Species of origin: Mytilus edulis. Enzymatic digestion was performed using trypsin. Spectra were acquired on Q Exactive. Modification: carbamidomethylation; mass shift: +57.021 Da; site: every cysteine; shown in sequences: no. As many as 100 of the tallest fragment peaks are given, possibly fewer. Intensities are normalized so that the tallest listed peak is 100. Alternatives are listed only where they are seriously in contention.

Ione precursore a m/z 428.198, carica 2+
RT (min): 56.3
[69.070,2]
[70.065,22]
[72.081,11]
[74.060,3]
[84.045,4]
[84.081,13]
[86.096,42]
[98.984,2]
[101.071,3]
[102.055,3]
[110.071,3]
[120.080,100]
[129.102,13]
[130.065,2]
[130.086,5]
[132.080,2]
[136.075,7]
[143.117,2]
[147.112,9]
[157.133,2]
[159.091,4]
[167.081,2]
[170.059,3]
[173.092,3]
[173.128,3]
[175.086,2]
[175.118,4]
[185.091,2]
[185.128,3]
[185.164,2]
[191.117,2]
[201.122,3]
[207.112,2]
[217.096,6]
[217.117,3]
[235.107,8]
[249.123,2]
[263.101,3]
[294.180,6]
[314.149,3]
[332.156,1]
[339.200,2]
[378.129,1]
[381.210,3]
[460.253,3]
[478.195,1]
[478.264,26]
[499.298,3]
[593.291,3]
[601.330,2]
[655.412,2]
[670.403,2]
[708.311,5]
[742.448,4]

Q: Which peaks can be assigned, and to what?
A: 147.112 = y1 +K, 294.180 = y2 +F, 381.210 = y3 +S, 478.264 = y4 +P, 593.291 = y5 +D, 708.311 = y6 +D, 263.101 = b2 +FD, 378.129 = b3 +D, 129.102 = y1-H2O, 130.086 = y1-NH3, 460.253 = y4-H2O, 235.107 = a2, 167.081 = int. PS-H2O, 185.091 = int. PS, 70.065 = Imm-P, 84.081 = Imm-K-NH3, 120.080 = Imm-F

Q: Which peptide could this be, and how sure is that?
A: FDDPSFK
Confidence in the match: 0.99

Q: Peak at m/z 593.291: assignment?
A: m/z 593.291: y5, the last 5 residues (DPSFK), charge 1+.

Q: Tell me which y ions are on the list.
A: y1, y2, y3, y4, y5 and y6.

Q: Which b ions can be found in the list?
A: b2 and b3.

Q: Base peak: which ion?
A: Ion Imm-F is the peak at m/z 120.080: the immonium ion of phenylalanine.